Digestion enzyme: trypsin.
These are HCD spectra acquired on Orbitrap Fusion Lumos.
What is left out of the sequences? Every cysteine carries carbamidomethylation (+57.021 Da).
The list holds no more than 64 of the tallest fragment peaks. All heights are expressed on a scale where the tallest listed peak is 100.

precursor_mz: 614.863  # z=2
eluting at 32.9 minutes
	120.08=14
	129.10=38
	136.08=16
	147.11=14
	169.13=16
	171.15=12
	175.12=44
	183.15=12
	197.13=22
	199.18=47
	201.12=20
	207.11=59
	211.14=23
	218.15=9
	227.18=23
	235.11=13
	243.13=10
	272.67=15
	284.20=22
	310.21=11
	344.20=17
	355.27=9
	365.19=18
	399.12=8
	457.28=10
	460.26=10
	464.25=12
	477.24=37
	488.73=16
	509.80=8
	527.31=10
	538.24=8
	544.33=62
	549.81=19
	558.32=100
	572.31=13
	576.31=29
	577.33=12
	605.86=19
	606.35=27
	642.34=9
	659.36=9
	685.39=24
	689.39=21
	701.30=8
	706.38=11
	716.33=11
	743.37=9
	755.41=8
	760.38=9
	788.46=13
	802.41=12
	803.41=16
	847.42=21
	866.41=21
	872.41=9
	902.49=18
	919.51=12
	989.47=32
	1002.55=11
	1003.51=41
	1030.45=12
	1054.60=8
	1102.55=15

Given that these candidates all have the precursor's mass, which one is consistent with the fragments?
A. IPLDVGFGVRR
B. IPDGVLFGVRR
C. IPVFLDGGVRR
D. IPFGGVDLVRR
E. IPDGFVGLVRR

Pick C, IPVFLDGGVRR.

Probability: 0.99
Identified fragments: {"y1": 175.12, "y5": 544.33, "y5²⁺": 272.67, "y6": 659.36, "y8": 919.51, "y8²⁺": 460.26, "y9²⁺": 509.80, "y10²⁺": 558.32, "b2": 211.14, "b3": 310.21, "b4": 457.28, "b6": 685.39, "b10": 1054.60, "y5-NH3": 527.31, "y6-NH3": 642.34, "y7-NH3": 755.41, "y8-NH3": 902.49, "y10-NH3²⁺": 549.81, "a2": 183.15, "prec-H2O²⁺": 605.86, "prec-NH3²⁺": 606.35, "int PVF": 344.20, "int PVFLD": 572.31, "immonium F": 120.08}
Further peaks fit a co-eluting peptide: SFQCELVM[+15.9949]AK [z=2] - y1 147.11, y2 218.15, b2 235.11, y3 365.19, y4 464.25, y6 706.38, y7 866.41